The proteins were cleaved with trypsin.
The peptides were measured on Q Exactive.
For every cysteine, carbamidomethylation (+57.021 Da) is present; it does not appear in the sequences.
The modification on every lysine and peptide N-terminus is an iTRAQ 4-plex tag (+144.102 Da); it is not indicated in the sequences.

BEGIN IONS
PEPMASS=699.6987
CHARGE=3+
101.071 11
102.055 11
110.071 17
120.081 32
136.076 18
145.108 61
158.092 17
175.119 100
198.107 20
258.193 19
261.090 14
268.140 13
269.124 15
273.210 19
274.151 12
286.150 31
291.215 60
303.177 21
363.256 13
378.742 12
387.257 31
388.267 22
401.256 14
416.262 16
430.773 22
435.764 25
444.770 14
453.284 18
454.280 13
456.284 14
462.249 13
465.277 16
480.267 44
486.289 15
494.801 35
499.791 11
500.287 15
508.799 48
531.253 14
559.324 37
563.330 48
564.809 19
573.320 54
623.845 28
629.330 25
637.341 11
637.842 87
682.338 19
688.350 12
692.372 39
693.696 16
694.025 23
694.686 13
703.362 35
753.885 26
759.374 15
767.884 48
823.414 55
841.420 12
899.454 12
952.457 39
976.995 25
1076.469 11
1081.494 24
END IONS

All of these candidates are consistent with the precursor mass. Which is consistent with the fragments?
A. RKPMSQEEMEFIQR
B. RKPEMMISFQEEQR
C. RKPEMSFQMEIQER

Answer: A
Ion types: b and y; matched: 16 for A, 2 for B and 1 for C.

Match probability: 0.99
Marked peaks:
- 101.071: imm. Q
- 102.055: imm. E
- 120.081: imm. F
- 145.108: tag ion
- 158.092: y1-NH3+
- 175.119: y1+
- 261.090: int EM
- 286.150: y2-NH3+
- 303.177: y2+
- 401.256: b4++
- 416.262: y3+
- 435.764: b5-H2O++
- 444.770: b5++
- 499.791: b6-H2O++
- 500.287: b6-NH3++
- 508.799: b6++
- 563.330: y4+
- 564.809: b7-NH3++
- 573.320: b7++
- 629.330: b8-NH3++
- 637.842: b8++
- 692.372: y5+
- 693.696: precursor-H2O+++
- 694.025: precursor-NH3+++
- 703.362: b9++
- 759.374: b10-NH3++
- 767.884: b10++
- 823.414: y6+
- 841.420: b11++
- 952.457: y7+
- 1081.494: y8+